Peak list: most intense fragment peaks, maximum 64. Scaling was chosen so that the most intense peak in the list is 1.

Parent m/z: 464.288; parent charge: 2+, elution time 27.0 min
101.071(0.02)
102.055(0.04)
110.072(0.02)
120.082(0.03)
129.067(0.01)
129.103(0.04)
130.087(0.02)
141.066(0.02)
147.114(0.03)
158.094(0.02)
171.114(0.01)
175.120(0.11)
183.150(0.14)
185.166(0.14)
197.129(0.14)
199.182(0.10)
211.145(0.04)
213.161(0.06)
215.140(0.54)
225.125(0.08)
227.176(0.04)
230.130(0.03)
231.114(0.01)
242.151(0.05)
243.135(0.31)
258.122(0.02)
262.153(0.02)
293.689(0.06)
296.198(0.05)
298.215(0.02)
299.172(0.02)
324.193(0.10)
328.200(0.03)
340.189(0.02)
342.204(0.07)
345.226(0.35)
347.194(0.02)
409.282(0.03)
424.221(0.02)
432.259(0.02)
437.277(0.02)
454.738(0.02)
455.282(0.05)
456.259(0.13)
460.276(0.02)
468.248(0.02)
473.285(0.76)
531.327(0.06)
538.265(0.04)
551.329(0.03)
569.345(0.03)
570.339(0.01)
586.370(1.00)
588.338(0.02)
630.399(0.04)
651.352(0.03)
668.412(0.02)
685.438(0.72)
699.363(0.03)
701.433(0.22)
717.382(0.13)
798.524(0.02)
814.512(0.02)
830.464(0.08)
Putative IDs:
* ELVIQGLR (confidence 0.99)
Calculated monoisotopic mass: 926.5549 Da | Intensity explained: 74% | Bonds covered: 6 of 7 | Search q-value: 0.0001 | Protein: Heat-shock protein Hsp20 (C3Y92_02840, A0A4P6HGG8)
Matched peaks: 101.071 = imm. Q, 102.055 = a1, 158.094 = y1-NH3, 171.114 = int(GL), 175.120 = y1, 185.166 = int(LV-CO), 213.161 = int(LV), 215.140 = a2, 225.125 = b2-H2O, 242.151 = int(IQ), 243.135 = b2, 293.689 = y5 2+, 299.172 = int(IQG), 324.193 = b3-H2O, 328.200 = y3-NH3, 342.204 = b3, 345.226 = y3, 437.277 = b4-H2O, 456.259 = y4-NH3, 473.285 = y4, 569.345 = y5-NH3, 586.370 = y5, 668.412 = y6-NH3, 685.438 = y6, 798.524 = y7

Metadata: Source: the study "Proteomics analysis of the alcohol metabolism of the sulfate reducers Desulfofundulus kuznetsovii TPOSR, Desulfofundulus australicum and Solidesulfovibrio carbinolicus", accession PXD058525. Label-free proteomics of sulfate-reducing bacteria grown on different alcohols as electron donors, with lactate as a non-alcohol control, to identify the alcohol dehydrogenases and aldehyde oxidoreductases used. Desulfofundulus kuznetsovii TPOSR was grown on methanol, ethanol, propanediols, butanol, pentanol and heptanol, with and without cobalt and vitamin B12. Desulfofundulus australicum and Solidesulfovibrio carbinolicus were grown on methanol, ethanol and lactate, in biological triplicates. Sample details: material: cells; genotype: wild type; treatment: electron donor: methanol; dose: 20 mM; medium: sulfate basal medium with cobalt and vitamin B12; time: mid-exponential phase. Cleaved with trypsin. MS2 spectra: HCD, acquired on Orbitrap Exploris 480.